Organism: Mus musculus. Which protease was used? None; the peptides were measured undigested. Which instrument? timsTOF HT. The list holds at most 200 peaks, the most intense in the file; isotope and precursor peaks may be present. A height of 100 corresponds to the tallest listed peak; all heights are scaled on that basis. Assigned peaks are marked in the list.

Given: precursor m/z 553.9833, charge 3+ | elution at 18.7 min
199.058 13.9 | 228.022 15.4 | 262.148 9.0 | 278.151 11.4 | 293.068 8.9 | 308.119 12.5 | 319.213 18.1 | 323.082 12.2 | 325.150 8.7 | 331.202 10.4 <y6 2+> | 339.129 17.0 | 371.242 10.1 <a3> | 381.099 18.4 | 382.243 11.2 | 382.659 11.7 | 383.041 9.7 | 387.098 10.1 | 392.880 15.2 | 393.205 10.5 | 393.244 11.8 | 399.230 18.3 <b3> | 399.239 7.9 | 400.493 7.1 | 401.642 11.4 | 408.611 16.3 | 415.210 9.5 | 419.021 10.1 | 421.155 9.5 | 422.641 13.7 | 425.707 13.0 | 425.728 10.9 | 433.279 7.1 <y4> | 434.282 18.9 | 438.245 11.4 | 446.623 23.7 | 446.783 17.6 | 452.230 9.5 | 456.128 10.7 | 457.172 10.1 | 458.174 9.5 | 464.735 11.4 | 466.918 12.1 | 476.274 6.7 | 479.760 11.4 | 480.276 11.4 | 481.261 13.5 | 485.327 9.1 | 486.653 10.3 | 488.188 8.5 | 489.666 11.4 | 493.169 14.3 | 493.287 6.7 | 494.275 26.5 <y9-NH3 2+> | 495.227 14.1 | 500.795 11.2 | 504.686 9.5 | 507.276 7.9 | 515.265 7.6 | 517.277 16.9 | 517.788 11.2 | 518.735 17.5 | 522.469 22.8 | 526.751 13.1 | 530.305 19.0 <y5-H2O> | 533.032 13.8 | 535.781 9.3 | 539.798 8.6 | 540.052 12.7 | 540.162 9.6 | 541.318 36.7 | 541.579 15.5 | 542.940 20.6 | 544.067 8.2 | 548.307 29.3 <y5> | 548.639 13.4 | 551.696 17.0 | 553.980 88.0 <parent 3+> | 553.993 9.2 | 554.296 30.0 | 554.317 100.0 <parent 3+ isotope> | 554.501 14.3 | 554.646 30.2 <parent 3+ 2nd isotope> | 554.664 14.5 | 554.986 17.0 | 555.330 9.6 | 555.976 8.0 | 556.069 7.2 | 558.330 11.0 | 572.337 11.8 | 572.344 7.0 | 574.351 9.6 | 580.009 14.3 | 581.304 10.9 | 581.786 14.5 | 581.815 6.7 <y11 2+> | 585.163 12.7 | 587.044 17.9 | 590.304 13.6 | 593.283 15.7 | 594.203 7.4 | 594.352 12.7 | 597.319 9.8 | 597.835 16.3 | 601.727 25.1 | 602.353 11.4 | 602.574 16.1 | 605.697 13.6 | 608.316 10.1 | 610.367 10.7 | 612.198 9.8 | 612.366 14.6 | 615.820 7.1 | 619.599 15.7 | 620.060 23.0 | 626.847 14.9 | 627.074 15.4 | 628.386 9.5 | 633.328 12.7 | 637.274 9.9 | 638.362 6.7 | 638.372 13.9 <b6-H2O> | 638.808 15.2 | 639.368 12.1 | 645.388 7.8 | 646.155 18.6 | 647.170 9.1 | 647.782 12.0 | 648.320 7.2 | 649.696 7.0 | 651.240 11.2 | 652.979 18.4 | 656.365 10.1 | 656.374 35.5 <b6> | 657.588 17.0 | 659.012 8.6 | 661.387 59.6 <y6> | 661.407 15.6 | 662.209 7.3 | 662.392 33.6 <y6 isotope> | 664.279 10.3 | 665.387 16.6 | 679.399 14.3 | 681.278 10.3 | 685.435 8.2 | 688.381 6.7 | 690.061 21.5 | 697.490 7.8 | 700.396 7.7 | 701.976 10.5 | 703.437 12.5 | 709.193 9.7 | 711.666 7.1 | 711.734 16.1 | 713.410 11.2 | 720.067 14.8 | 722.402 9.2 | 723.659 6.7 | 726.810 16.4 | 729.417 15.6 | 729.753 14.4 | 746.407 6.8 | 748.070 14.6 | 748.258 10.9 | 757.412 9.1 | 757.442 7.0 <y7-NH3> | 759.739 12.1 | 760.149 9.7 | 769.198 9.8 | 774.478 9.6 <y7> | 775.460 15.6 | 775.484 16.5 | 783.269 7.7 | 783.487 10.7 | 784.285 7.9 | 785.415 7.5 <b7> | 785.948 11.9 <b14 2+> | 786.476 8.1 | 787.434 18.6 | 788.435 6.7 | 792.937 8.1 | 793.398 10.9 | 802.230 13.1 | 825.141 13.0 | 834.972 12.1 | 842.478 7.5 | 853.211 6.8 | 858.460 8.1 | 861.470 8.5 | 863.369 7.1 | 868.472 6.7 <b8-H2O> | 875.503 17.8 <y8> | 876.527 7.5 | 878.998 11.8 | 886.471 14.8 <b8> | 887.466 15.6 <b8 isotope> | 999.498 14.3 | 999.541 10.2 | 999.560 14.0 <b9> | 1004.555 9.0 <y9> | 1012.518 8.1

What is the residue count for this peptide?
Length: 15 residues.

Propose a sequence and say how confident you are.
RLEVGTETIIDKSKA
Assignment confidence: near certain, 99%

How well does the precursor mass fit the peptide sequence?
theoretical_mz=553.9807; error=+4.7 ppm.

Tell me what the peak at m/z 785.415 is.
The identity of the m/z 785.415 peak is b7: the first 7 residues (RLEVGTE), charge 1+.

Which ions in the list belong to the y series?
y4, y5, y6, y7, y8, y9 and y11.

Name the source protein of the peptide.
Hydroxymethylglutaryl-CoA synthase, mitochondrial (Hmgcs2, P54869), residues 126 to 140.